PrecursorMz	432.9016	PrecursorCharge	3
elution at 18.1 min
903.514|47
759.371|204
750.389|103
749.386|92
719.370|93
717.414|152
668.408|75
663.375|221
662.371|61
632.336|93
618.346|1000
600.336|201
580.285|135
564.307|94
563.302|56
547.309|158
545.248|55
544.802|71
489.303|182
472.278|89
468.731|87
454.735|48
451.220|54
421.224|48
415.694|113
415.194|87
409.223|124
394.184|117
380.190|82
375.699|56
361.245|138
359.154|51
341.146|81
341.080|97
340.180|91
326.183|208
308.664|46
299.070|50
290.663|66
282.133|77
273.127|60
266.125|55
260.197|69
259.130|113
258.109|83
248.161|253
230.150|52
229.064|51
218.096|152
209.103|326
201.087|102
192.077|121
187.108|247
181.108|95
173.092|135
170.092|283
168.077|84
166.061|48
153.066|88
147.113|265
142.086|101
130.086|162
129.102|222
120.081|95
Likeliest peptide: AHGQK(cm)VADALTK
Probability correct: 0.75
Peak identities: 129.102 y1-18 | 130.086 y1-17 | 147.113 y1 | 181.108 a2 | 209.103 b2 | 230.150 y2-18 | 248.161 y2 | 258.109 int(ADA) | 266.125 b3 | 282.133 b5-17(2+) | 340.180 b6(2+) | 361.245 y3 | 375.699 b7(2+) | 394.184 b4 | 409.223 y11(3+) | 468.731 b9(2+) | 544.802 y10(2+) | 547.309 y5 | 580.285 b5 | 600.336 y6-18 | 618.346 y6 | 717.414 y7 | 750.389 b7 | 903.514 y8

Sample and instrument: The analysed material came from Sus scrofa. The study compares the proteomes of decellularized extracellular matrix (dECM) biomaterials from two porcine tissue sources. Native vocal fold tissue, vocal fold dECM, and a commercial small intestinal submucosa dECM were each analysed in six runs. Conditions of this sample: material: vocal fold; treatment: native (not decellularized). Protein cleavage by trypsin. Source instrument: Orbitrap Fusion.